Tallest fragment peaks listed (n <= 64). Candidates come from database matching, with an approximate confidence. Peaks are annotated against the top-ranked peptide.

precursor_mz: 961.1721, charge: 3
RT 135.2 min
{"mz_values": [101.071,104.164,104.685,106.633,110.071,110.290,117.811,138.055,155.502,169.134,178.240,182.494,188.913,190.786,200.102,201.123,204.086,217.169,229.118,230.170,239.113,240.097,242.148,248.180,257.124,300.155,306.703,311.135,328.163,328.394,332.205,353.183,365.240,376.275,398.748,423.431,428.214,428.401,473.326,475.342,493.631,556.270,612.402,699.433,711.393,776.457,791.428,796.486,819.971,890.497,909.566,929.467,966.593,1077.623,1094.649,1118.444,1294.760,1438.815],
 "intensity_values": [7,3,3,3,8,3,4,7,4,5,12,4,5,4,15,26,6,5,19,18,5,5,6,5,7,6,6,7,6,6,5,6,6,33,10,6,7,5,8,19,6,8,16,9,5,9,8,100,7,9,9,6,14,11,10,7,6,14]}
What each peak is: 376.275 [y(1)], 475.342 [y(2)], 612.402 [y(3)], 306.703 [y(3)^2], 699.433 [y(4)], 796.486 [y(5)], 398.748 [y(5)^2], 909.566 [y(6)], 966.593 [y(7)], 1094.649 [y(8)], 1294.760 [y(10)], 1438.815 [y(12)], 776.457 [y(13)^2], 819.971 [y(14)^2], 229.118 [b(2)], 300.155 [b(3)], 428.214 [b(4)], 556.270 [b(5)], 1077.623 [y(8)-17], 711.393 [y(12)-17^2], 201.123 [a(2)], 200.102 [int AQ], 242.148 [int QL], 257.124 [int QQ], 328.163 [int AQQ], 101.071 [Q immonium], 110.071 [H immonium], 230.170 [cleaved tag]
Rank 1: DIAQQLQNTC(cam)ASLGSSIQGLPSHVK(tmt)
Certainty: 99%
PTMs: carbamidomethylation on C10 and a TMT 6/10/11-plex tag on K25; Error: -0.8 ppm; Explained intensity: 71%; Backbone bonds with an ion: 16 of 24; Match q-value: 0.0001; Order taken from the database: D1-I2, L6-A11, G14-S15, S16-I17

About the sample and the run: The sample comes from Felis catus. The sample: material: kidney cortex. The digestion used trypsin. MS instrument: Orbitrap Fusion Lumos.